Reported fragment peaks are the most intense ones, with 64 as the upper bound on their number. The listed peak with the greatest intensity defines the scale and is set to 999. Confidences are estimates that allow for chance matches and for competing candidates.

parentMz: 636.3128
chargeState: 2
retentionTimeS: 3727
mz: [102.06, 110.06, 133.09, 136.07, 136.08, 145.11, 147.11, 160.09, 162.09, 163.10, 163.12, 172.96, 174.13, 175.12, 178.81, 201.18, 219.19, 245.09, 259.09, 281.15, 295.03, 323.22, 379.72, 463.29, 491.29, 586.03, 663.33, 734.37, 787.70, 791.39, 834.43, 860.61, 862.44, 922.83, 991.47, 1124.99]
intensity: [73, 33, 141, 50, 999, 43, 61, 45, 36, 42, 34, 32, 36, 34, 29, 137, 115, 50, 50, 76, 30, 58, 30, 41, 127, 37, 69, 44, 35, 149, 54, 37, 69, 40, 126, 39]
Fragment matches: 281.15 = y2 | 491.29 = b1 | 663.33 = b3 | 734.37 = b4 | 791.39 = b5 | 862.44 = b6 | 991.47 = b7 | 463.29 = a1 | 102.06 = imm E | 136.08 = imm Y
Match: [+304.2054]-WGDAGAEYV
Reliability: almost certain
Mods: an iTRAQ 8-plex tag on the N-terminus
Theoretical neutral mass: 1270.6137 Da
Precursor mass error: -2.1 ppm
Bonds covered: 6 of 8
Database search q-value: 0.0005
Termini: one end was not made by the enzyme
Order not shown by the fragments: G2-D3, Y8-V9

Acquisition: Origin (species): Homo sapiens. Sample conditions: material: uterosacral ligament connective tissue. Enzyme: trypsin. Acquisition was done on Q Exactive.